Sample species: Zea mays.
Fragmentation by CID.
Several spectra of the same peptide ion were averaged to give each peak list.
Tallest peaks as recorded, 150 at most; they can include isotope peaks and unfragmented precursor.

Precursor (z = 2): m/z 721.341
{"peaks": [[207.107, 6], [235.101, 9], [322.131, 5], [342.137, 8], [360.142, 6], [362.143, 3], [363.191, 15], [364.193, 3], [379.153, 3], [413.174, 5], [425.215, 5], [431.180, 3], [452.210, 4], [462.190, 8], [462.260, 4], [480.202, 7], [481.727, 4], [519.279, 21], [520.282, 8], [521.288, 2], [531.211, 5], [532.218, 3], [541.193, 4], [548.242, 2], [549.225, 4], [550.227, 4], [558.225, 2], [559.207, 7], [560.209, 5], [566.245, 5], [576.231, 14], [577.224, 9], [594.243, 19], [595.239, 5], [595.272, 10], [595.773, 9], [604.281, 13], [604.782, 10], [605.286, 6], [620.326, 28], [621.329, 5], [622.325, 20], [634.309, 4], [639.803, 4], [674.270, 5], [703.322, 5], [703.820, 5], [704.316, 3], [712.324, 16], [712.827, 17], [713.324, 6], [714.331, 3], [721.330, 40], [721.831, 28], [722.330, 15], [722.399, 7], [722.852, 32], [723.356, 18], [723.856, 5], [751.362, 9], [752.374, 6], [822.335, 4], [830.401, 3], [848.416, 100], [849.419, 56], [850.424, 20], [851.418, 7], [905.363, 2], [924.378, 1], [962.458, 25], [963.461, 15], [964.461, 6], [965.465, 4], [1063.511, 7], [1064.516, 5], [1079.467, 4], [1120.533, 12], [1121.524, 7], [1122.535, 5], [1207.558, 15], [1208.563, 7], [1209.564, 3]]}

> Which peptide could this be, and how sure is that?
YASGTNPMTGVSTR
Confidence: very high, 99%

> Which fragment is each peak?
848.416,y8
849.419,y8 iso1
721.330,p++
721.831,p++ iso1
620.326,y6
962.458,y9
519.279,y5
850.424,y8 iso2
594.243,b6
712.827,p-NH3++
712.324,p-H2O++
363.191,y3
722.330,p++ iso2
1207.558,y12
963.461,y9 iso1
576.231,b6-H2O
604.281,y12++
1120.533,y11
604.782,y12++ iso1
595.272,y12-H2O++
577.224,b6-NH3
751.362,y7
235.101,b2
595.773,y12-H2O++ iso1
520.282,y5 iso1
462.190,b5-H2O
480.202,b5
1208.563,y12 iso1
1121.524,y11 iso1
1063.511,y10
851.418,y8 iso3
964.461,y9 iso2
360.142,internal SGTN
207.107,a2
752.374,y7 iso1
605.286,y12++ iso2
713.324,p-NH3++ iso1
1064.516,y10 iso1
1122.535,y11 iso2
595.239,b6 iso1
621.329,y6 iso1
566.245,a6
674.270,b7-NH3
322.131,b3
481.727,y9++
1079.467,b11
462.260,y4
452.210,a5
965.465,y9 iso3
822.335,b8
639.803,y13++
1209.564,y12 iso2
364.193,y3 iso1
379.153,b4
830.401,y8-H2O
905.363,b9-H2O
521.288,y5 iso2